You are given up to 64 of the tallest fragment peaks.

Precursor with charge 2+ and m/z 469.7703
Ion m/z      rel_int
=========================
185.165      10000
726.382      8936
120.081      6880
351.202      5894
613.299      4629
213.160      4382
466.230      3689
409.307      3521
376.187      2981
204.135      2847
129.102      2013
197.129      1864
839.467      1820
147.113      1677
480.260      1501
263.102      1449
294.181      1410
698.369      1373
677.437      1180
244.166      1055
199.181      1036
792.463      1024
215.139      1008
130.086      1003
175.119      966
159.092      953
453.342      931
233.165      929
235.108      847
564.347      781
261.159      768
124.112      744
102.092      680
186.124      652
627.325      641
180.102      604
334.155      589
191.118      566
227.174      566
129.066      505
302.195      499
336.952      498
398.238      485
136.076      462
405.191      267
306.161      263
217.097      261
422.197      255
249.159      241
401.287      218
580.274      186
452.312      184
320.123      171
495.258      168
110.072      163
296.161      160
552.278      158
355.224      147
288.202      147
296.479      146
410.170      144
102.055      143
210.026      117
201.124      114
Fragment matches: 120.081 (F immonium), 129.102 (y1-18), 130.086 (y1-17), 147.113 (y1), 185.165 (a2), 186.124 (y2-18), 199.181 (int(LL-28)), 204.135 (y2), 213.160 (b2), 227.174 (int(LL)), 233.165 (int(LF-28)), 235.108 (int(FD-28)), 261.159 (int(LF)), 263.102 (int(FD)), 320.123 (int(DFG)), 351.202 (y3), 376.187 (int(LFD)), 410.170 (int(FDF)), 466.230 (y4), 613.299 (y5), 726.382 (y6), 839.467 (y7)
Best candidate: VLLFDFGK
Confidence in the match: 99%
Mods: none; Chemical formula: C47H71N9O11; Mass error: -1.3 ppm; Intensity explained: 70%; Bonds covered: 7 of 7; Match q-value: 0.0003; From protein: Pru domain-containing protein (Tb09.244.2850, Q38D00); Species: Trypanosoma brucei; Neutral mass: 937.526 Da; Order not fixed by the main ion series: none

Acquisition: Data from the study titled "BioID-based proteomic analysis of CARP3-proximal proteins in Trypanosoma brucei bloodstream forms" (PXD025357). The biological material was derived from Trypanosoma brucei. Recorded for this sample: material: cells; time: bloodstream form. Proteins were cut into peptides with trypsin. The peptides were measured on Q Exactive. Peaks come from MaxQuant's processed lists, in which most multiply charged fragments are given as 1+.